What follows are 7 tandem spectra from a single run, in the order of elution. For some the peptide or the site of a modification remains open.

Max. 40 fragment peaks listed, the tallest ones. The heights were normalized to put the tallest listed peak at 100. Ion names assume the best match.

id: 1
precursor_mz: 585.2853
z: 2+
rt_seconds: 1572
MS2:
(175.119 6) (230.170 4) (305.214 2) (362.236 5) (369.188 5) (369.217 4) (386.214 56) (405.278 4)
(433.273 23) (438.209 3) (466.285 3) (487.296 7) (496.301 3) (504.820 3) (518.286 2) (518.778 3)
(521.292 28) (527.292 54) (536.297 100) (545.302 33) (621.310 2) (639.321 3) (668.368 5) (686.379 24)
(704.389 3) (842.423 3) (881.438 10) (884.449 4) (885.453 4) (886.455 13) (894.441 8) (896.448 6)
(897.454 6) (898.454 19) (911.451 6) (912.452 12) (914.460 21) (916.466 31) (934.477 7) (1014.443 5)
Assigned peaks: y1+ = 175.119, tag ion = 305.214, b1+ = 362.236, y4-NH3+ = 369.188, y4+ = 386.214, a2+ = 405.278, b2+ = 433.273, precursor-H3PO4++ = 536.297, y7-H3PO4+ = 639.321, b5-H3PO4+ = 686.379
Best match: [+304.2071]-GAPSS[+79.9663]PGGR 85% / [+304.2071]-GAPS[+79.9663]SPGGR 15%

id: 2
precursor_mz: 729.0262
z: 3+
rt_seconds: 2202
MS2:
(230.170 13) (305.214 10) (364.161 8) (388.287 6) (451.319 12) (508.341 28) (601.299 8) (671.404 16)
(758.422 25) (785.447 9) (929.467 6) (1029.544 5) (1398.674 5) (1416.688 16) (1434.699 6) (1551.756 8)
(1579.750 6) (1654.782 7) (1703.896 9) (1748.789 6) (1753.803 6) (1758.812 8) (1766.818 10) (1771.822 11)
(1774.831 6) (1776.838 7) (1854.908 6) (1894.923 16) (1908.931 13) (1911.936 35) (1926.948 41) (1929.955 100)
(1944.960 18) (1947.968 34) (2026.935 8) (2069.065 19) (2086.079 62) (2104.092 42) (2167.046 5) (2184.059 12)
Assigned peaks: tag ion = 305.214, y1+ = 451.319, y2+ = 508.341, b11-H3PO4++ = 601.299, y3+ = 671.404, b5-H2O+ = 758.422, y4+ = 785.447, y12-H3PO4+ = 1398.674, b13-H3PO4+ = 1416.688, b14-H3PO4+ = 1579.750
Best match: [+304.2071]-GNRGSGGGQGS[+79.9663]TNYGK[+304.2071] 70% / [+304.2071]-GNRGS[+79.9663]GGGQGSTNYGK[+304.2071] 10% / [+304.2071]-GNRGSGGGQGST[+79.9663]NYGK[+304.2071] 5%

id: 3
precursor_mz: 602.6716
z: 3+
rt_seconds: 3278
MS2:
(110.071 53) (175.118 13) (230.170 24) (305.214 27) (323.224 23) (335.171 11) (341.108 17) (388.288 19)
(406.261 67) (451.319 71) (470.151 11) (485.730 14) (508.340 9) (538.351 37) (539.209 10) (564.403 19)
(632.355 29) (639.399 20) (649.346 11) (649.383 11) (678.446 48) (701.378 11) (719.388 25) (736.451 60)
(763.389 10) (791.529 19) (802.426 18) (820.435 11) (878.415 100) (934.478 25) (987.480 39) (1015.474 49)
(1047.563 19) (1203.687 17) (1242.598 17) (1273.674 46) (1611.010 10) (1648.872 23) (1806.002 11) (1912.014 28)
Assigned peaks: imm H = 110.071, tag ion = 305.214, b1+ = 406.261, y1+ = 451.319, y2+ = 564.403, b3+ = 649.346, y3+ = 678.446, b4+ = 763.389, y4+ = 791.529, b5+ = 878.415, a6+ = 987.480, b6+ = 1015.474, b8+ = 1242.598, precursor+ = 1806.002
Best match: [+304.2071]-TENNDHINLK[+304.2071] 99%

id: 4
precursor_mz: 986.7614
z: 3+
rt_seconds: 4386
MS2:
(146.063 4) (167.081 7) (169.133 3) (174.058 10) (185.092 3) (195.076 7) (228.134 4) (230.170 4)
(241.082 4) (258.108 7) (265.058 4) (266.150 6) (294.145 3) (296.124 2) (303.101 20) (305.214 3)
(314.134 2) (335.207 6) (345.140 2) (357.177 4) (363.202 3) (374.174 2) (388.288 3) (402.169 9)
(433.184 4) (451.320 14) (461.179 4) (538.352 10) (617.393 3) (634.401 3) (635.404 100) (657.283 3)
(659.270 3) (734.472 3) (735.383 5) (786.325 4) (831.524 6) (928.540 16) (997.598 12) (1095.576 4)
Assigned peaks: a1+ = 146.063, internal PS-H2O = 167.081, b1+ = 174.058, internal PS = 185.092, internal VQ = 228.134, internal QE = 258.108, internal PS[+79.9663] = 265.058, internal PSE-H2O = 296.124, b2+ = 303.101, tag ion = 305.214, internal PSE = 314.134, internal QES = 345.140, internal EVQ = 357.177, a3+ = 374.174, b3+ = 402.169, y1+ = 451.320, internal PS[+79.9663]PV = 461.179, y2+ = 538.352, y3-H2O+ = 617.393, y3+ = 635.404, b5+ = 659.270, y4+ = 734.472, y5+ = 831.524, y7-H3PO4+ = 997.598, y7+ = 1095.576
Best match: [+42.0106]-MEVQESGC[+57.0215]DPSESGAQEPS[+79.9663]PVPSK[+304.2071] 90%

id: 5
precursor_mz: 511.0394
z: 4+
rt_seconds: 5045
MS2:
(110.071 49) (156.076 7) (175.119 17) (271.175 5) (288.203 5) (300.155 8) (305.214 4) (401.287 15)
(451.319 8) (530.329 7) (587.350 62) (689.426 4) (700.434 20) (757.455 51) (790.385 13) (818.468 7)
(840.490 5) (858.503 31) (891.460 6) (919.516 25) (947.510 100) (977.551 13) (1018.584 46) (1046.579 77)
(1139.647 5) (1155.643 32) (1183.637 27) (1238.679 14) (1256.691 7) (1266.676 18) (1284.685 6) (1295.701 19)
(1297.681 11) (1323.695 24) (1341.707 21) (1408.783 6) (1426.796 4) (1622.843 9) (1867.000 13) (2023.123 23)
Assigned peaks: imm H = 110.071, y1+ = 175.119, y2-NH3+ = 271.175, y2+ = 288.203, internal LGE = 300.155, tag ion = 305.214, y3+ = 401.287, y4+ = 530.329, y5+ = 587.350, b3+ = 689.426, y6+ = 700.434, y7+ = 757.455, b4+ = 818.468, y8-H2O+ = 840.490, y8+ = 858.503, a5+ = 919.516, b5+ = 947.510, y9-H2O+ = 977.551, a6+ = 1018.584, b6+ = 1046.579, a7+ = 1155.643, b7+ = 1183.637, a8+ = 1256.691, b8-H2O+ = 1266.676, b8+ = 1284.685, b9-H2O+ = 1323.695, b9+ = 1341.707, b12-H2O+ = 1622.843
Best match: [+304.2071]-LRDEEVHTGLGELLR 99%

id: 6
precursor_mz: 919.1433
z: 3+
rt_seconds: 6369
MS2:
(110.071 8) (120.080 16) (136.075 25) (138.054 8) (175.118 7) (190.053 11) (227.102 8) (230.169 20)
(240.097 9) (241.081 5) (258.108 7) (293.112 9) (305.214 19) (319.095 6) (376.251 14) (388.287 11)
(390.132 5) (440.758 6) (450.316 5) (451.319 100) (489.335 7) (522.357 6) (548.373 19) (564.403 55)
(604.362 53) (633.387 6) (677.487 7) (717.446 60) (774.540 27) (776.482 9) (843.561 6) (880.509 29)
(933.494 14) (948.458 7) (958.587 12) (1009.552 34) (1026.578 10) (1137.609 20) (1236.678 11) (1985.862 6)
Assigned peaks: imm Y = 136.075, internal EQ-H2O = 240.097, internal EQ = 258.108, internal YE = 293.112, tag ion = 305.214, b1+ = 376.251, y1+ = 451.319, b2+ = 489.335, y2+ = 564.403, b3+ = 604.362, y3+ = 677.487, b4+ = 717.446, y4+ = 774.540, y5-H3PO4+ = 843.561, b5+ = 880.509, y6-H3PO4+ = 958.587, b6+ = 1009.552, b7+ = 1137.609, b8+ = 1236.678
Best match: [+304.2071]-AIDIYEQVGTSAM[+15.9949]DS[+79.9663]PLLK[+304.2071] 98%

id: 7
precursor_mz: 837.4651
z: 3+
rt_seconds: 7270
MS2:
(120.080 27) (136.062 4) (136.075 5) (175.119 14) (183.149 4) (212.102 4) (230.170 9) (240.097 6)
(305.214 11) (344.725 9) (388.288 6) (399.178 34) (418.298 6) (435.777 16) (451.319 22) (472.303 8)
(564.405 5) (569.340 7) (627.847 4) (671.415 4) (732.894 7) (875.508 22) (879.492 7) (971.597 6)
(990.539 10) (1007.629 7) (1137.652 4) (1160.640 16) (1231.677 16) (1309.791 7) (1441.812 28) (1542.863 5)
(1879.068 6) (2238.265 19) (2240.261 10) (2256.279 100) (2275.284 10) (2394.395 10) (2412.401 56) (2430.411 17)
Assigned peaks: imm F = 120.080, y1+ = 175.119, tag ion = 305.214, b3++ = 344.725, b1+ = 418.298, b5-H3PO4++ = 435.777, b3-NH3+ = 671.415, y7+ = 875.508, b6-H3PO4+ = 971.597, y8+ = 990.539, y10+ = 1160.640, y11+ = 1231.677, b10-H3PO4+ = 1309.791, y13+ = 1441.812, y14+ = 1542.863, b15-H3PO4+ = 1879.068
Best match: [+304.2071]-INRLS[+79.9663]TPIAGLDNINVFLR 98%

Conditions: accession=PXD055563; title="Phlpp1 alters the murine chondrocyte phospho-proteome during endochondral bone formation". The sample under study is from Mus musculus. Conditions of this sample: material: chondrocytes; extract: phosphopeptide enriched (Fe-NTA); fraction: 11. The proteins underwent trypsin digestion. Instrument | Orbitrap Fusion Lumos.